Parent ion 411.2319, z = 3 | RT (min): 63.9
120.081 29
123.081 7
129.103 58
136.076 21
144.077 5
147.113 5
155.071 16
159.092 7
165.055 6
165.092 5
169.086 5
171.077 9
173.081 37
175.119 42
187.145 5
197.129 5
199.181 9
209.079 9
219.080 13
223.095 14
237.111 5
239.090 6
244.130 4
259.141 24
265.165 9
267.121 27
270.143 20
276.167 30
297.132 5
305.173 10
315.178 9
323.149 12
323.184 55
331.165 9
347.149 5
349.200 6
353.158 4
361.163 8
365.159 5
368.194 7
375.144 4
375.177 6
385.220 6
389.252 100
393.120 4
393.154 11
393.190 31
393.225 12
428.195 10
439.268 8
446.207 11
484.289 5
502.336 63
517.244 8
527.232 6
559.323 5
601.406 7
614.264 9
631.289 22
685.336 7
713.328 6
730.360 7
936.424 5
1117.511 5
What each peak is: y1 175.119; y2 276.167; y3 389.252; y4 502.336; y5 601.406; b4 446.207; b5 517.244; b6 631.289; b7 730.360; y2-NH3 259.141; b4-H2O 428.195; b6-NH3 614.264; b7-NH3 713.328; a2 219.080; int. KAAN 385.220
Hits:
* DMKAANVLITR (0.99)
Mods: none; Elemental formula: C52H94N16O16S; Theoretical neutral mass: 1230.6754 Da; Precursor mass error: -1.3 ppm; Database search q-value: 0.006; Species: Homo sapiens; Measured neutral mass: 1230.674 Da; Residues the ladder does not order: D1-A4

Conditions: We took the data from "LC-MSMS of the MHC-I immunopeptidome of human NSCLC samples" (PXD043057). The sample is from Homo sapiens. Sample details: material: lung tumor tissue; clinical group: non-small cell lung carcinoma; extract: MHC class I immunoprecipitation (W6/32), eluted peptides. The samples were not digested with a protease. Tandem mass spectra were obtained on orbitrap.